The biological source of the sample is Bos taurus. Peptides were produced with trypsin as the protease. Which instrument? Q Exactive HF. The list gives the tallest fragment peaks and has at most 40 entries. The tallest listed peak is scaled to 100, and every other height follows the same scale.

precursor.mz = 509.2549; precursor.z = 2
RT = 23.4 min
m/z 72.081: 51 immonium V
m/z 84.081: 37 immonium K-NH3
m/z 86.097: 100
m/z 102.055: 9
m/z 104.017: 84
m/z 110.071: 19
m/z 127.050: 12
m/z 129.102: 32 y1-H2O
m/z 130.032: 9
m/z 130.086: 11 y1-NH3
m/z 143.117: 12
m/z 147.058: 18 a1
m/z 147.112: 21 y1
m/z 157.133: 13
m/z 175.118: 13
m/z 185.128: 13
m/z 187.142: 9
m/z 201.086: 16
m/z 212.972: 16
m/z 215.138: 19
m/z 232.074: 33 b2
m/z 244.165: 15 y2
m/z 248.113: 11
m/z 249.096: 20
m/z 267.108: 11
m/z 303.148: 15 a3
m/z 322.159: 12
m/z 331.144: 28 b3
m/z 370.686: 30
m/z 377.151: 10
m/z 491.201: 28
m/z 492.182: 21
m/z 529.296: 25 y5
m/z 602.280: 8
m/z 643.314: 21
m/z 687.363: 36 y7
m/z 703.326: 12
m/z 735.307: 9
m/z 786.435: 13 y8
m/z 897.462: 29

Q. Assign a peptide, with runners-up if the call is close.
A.
* C(pam)GVSAPTSPK: confident

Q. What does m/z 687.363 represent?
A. The ion y7 gives the peak at m/z 687.363; it corresponds to the last 7 residues (SAPTSPK), charge 1+.

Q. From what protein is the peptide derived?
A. Programmed cell death protein 4 (PDCD4, A4IFD1), residues 87 to 96.

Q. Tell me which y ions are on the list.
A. y1, y2, y5, y7 and y8.